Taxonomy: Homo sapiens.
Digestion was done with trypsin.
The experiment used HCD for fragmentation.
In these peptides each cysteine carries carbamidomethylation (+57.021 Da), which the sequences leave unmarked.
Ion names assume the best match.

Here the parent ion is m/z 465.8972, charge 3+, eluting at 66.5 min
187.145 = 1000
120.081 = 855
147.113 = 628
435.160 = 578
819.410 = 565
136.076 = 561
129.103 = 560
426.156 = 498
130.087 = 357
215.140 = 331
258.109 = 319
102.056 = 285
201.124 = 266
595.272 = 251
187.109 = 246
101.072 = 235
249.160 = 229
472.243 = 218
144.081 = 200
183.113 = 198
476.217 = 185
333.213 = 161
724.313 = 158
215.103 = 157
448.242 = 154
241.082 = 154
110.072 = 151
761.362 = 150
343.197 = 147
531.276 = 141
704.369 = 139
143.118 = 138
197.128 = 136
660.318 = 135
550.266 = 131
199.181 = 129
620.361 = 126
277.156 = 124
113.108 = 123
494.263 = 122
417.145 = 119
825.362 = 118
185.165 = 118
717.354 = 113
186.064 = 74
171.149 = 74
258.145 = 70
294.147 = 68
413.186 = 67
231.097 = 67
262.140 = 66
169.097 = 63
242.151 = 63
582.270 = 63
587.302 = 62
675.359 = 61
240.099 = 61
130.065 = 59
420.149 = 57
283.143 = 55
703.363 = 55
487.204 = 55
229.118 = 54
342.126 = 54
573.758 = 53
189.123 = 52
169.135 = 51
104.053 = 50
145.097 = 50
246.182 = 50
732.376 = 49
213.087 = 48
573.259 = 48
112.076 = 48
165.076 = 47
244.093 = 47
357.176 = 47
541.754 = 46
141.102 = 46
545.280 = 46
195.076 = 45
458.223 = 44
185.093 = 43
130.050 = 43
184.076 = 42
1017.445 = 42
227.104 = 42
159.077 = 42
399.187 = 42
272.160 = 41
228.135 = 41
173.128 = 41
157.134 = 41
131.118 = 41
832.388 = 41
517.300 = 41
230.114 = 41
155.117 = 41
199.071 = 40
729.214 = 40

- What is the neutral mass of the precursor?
  1394.670 Da = 3 × (m/z − 1.00728).

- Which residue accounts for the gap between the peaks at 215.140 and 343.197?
  The distance between the peaks is 128.057, which fits the residue mass of glutamine (Q), 128.059.

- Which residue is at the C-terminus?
  K (lysine).

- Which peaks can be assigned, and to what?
  147.113 is y_1 +K, 246.182 is y_2 +V, 333.213 is y_3 +S, 448.242 is y_4 +D, 595.272 is y_5 +M(ox), 724.313 is y_6 +E, 825.362 is y_7 +T, 413.186 is y_7++, 215.140 is b_2 +TL, 343.197 is b_3 +Q, 472.243 is b_4 +E, 129.103 is y_1-H2O, 130.087 is y_1-NH3, 531.276 is y_5-CH4SO, 660.318 is y_6-CH4SO, 761.362 is y_7-CH4SO, 582.270 is y_10-H2O++, 197.128 is b_2-H2O, 187.145 is a_2, 357.176 is int QEV, 458.223 is int QEVT, 101.072 is immonium Q, 102.056 is immonium E, 104.053 is immonium M

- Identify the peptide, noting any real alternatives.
  #1 TLQEVTEM(ox)DSVK: firm, 99%

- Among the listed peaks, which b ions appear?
  b2, b3 and b4.